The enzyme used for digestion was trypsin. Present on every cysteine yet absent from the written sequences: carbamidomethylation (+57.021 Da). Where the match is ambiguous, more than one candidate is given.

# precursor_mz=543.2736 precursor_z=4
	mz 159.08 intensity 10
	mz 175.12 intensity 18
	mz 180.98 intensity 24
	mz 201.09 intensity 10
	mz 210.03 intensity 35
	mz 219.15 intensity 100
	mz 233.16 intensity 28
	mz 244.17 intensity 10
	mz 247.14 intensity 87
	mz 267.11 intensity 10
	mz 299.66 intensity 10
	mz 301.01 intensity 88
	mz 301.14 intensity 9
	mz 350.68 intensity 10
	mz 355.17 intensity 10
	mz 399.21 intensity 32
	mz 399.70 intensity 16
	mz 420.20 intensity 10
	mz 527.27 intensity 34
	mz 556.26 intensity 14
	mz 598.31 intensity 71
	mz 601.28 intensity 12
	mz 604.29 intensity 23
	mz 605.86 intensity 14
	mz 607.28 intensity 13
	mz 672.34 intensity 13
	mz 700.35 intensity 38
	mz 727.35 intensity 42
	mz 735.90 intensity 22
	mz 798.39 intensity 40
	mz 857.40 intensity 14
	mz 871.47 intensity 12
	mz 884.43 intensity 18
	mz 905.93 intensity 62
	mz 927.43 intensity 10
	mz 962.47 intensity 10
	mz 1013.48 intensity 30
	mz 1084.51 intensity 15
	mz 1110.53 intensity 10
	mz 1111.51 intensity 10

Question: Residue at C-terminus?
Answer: It is arginine (R).

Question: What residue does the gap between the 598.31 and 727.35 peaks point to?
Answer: A residue mass of 129.04, that of glutamate (E), matches the observed gap of 129.04.

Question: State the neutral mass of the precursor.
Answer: Evaluating 4 × (m/z − 1.00728) gives 2169.065 Da.

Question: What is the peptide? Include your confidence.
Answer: VFIPTMRDVPSEAEAQSHR, probability 99%

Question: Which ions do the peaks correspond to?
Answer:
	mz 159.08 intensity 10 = ?
	mz 175.12 intensity 18 = y1+
	mz 180.98 intensity 24 = ?
	mz 201.09 intensity 10 = internal-EA
	mz 210.03 intensity 35 = ?
	mz 219.15 intensity 100 = a2+
	mz 233.16 intensity 28 = ?
	mz 244.17 intensity 10 = ?
	mz 247.14 intensity 87 = b2+
	mz 267.11 intensity 10 = ?
	mz 299.66 intensity 10 = y5++
	mz 301.01 intensity 88 = ?
	mz 301.14 intensity 9 = ?
	mz 350.68 intensity 10 = ?
	mz 355.17 intensity 10 = ?
	mz 399.21 intensity 32 = y3+
	mz 399.70 intensity 16 = y7++
	mz 420.20 intensity 10 = ?
	mz 527.27 intensity 34 = y4+
	mz 556.26 intensity 14 = y10++
	mz 598.31 intensity 71 = y5+
	mz 601.28 intensity 12 = internal-PTMRD
	mz 604.29 intensity 23 = y16+++
	mz 605.86 intensity 14 = ?
	mz 607.28 intensity 13 = ?
	mz 672.34 intensity 13 = ?
	mz 700.35 intensity 38 = internal-PTMRDV
	mz 727.35 intensity 42 = y6+
	mz 735.90 intensity 22 = ?
	mz 798.39 intensity 40 = y7+
	mz 857.40 intensity 14 = y15++
	mz 871.47 intensity 12 = ?
	mz 884.43 intensity 18 = ?
	mz 905.93 intensity 62 = y16++
	mz 927.43 intensity 10 = y8+
	mz 962.47 intensity 10 = y17++
	mz 1013.48 intensity 30 = ?
	mz 1084.51 intensity 15 = ?
	mz 1110.53 intensity 10 = ?
	mz 1111.51 intensity 10 = y10+

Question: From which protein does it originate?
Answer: Proline--tRNA ligase (proS, Q99UK9), residues 6 to 24.

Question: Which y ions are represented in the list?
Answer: y1, y3, y4, y5, y6, y7, y8, y10, y15, y16 and y17.